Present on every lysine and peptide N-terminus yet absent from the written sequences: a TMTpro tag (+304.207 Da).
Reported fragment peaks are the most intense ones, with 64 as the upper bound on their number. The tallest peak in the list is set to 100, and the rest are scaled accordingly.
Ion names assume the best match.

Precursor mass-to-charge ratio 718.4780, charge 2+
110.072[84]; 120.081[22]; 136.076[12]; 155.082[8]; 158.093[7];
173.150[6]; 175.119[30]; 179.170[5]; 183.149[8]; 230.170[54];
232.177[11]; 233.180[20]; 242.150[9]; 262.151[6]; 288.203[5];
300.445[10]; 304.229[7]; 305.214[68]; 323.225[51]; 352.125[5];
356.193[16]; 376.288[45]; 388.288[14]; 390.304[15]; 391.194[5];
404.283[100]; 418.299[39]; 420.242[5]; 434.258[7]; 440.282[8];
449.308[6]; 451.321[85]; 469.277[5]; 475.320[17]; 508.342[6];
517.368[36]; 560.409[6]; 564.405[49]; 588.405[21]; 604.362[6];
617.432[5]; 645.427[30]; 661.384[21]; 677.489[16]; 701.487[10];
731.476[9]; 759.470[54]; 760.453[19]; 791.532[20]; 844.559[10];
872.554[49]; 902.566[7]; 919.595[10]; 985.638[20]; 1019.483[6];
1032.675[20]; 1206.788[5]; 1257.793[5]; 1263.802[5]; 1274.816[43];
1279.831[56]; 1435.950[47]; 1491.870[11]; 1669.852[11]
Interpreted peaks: y1 = 451.32 | y2 = 564.41 | y3 = 677.49 | y4 = 791.53 | y5 = 919.60 | y6 = 1032.68 | b1 = 404.28 | b2 = 517.37 | b3 = 645.43 | b4 = 759.47 | b5 = 872.55 | b6 = 985.64 | y5-NH3 = 902.57 | a1 = 376.29 | a3 = 617.43 | a4 = 731.48 | a5 = 844.56 | p = 1435.95 | int LQN = 356.19 | int LQNI = 469.28 | tag ion = 305.21
Shortlist:
1. VLQNIIK, secure, 99%
Mods: only the fixed ones; Bond coverage: 6 of 6; Protein: Protein MON2 homolog (MON2, Q7Z3U7); Location: 1435-1441; Taxon: Homo sapiens; Observed mass: 1434.941 Da

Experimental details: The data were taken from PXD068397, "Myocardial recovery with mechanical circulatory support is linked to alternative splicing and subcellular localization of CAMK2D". Material from Homo sapiens was analysed. The digesting enzyme was trypsin. Spectrometer: Q Exactive HF-X. Charge deconvolution was applied to those fragments whose charge was readable.